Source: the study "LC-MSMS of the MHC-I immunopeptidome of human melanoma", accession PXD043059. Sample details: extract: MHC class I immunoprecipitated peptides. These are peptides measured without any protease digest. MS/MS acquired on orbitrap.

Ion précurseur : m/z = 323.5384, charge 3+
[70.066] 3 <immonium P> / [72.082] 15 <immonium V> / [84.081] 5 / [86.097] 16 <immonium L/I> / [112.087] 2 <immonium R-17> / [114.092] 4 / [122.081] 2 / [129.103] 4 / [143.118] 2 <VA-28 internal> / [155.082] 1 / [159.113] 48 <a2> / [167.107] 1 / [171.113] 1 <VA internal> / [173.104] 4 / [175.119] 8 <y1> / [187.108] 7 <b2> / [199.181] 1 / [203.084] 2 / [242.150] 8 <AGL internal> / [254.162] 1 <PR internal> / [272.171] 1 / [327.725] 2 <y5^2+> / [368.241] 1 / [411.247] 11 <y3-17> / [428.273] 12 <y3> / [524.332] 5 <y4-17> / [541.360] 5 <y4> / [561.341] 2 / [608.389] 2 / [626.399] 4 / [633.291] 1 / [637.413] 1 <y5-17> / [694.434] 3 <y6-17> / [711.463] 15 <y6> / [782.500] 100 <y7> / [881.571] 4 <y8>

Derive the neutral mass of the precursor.
967.593 Da. Working: subtract the proton mass 1.00728 from the m/z, then multiply by 3.

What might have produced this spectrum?
SVAGLLPRR
Confidence in the match: almost certain
Not ruled out: none

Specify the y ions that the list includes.
y1, y3, y4, y5, y6, y7 and y8.

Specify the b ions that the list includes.
b2.